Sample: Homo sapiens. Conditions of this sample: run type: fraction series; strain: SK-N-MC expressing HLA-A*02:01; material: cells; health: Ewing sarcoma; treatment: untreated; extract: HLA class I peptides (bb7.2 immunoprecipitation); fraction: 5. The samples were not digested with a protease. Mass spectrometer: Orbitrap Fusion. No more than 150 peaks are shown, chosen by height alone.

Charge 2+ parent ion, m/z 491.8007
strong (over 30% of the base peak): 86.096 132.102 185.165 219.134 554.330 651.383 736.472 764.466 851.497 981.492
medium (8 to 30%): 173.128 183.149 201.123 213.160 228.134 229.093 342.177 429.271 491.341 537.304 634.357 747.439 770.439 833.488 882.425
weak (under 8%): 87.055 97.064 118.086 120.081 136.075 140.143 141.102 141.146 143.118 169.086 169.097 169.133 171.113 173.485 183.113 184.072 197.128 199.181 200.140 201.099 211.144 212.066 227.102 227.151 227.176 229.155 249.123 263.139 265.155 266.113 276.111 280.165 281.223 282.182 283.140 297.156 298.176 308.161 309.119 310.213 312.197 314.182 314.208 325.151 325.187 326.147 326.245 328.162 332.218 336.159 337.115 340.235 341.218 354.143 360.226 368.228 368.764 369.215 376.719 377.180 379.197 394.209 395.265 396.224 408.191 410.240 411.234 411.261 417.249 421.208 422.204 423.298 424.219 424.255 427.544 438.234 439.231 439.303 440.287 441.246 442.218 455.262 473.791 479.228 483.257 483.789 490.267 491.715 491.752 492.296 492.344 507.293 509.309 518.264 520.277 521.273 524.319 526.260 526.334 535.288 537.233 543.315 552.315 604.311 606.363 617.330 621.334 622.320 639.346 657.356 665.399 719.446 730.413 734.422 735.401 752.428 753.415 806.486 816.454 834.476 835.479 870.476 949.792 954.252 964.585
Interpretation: VIINNPISL
Probability correct: 0.99
Modifications: none
Elemental formula: C45H79N11O13
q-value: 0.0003
Source protein: Hemicentin-1 (HMCN1, Q96RW7)
Protein positions: 2789-2797
Taxon: Homo sapiens
Fragment ions: b7 764.466, y2 219.134, immonium L/I 86.096, b5 554.330, b6 651.383, y1 132.102, a7 736.472, b8 851.497, a2 185.165, b2 213.160, y4 429.271, b7-NH3 747.439, b8-H2O 833.488, b5-NH3 537.304, internal-INN 342.177, internal-PI-CO 183.149, b6-NH3 634.357, internal-IN 228.134, y2-H2O 201.123, y7 770.439, internal-NN 229.093, b4 440.287, internal-PI 211.144, internal-INNP 439.231, b3 326.245, internal-PIS 298.176, y6-H2O 639.346, internal-IINN 455.262, immonium N 87.055, a5 526.334, internal-NPI 325.187, y7-H2O 752.428, internal-PIS-H2O 280.165, y4-H2O 411.261, y5 543.315, y7-NH3 753.415, y6 657.356, internal-NN-CO 201.099, internal-II 227.176, internal-IN-CO 200.140, b8-NH3 834.476, internal-NNP 326.147, internal-II-CO 199.181, internal-IIN 341.218, y3-H2O 314.208, y3 332.218, b8-NH3 M+1 835.479